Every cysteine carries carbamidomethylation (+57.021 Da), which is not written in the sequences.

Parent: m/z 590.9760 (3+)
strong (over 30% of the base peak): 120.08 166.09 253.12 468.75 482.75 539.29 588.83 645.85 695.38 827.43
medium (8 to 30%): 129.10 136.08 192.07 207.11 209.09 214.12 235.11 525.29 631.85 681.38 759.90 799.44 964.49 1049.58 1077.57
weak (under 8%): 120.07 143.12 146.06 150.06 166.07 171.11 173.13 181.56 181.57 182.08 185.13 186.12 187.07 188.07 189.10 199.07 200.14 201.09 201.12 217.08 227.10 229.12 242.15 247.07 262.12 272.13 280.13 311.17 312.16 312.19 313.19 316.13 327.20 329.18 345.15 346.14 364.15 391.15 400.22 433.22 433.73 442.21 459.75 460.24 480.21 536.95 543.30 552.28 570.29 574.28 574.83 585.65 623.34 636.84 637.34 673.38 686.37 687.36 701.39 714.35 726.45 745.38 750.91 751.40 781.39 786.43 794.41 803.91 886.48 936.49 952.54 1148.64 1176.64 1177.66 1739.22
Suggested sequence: VGTERGNIHIVNVESF
Match confidence: 99%
Molecular formula: C77H123N23O25 | Calculated mass: 1769.9060 Da | Precursor mass error: +0.1 ppm | Intensity explained: 66% | Cleavages seen: 9 of 15 | From protein: Syntaxin-binding protein 5 (STXBP5, Q5T5C0) | Position in protein: 159-174 | Taxon: Homo sapiens | Residues the ladder does not order: V1-N7
Interpreted peaks: 166.09: y1, 253.12: y2, 714.35: b7, 827.43: b8, 964.49: b9, 482.75: b9(2+), 1077.57: b10, 539.29: b10(2+), 1176.64: b11, 588.83: b11(2+), 645.85: b12(2+), 695.38: b13(2+), 759.90: b14(2+), 235.11: y2-18, 364.15: y3-18, 636.84: b12-18(2+), 637.34: b12-17(2+), 686.37: b13-18(2+), 794.41: b15-18(2+), 129.10: a2, 799.44: a8, 936.49: a9, 1049.58: a10, 186.12: internal-VN-28, 199.07: internal-ES-18, 201.12: internal-VE-28, 214.12: internal-VN, 217.08: internal-ES, 229.12: internal-VE, 313.19: internal-VNV, 327.20: internal-IVN, 120.08: imm(F)

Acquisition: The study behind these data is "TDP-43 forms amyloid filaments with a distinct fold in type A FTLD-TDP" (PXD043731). Species: Homo sapiens. The protease here was chymotrypsin. Measured on Orbitrap Eclipse (HCD).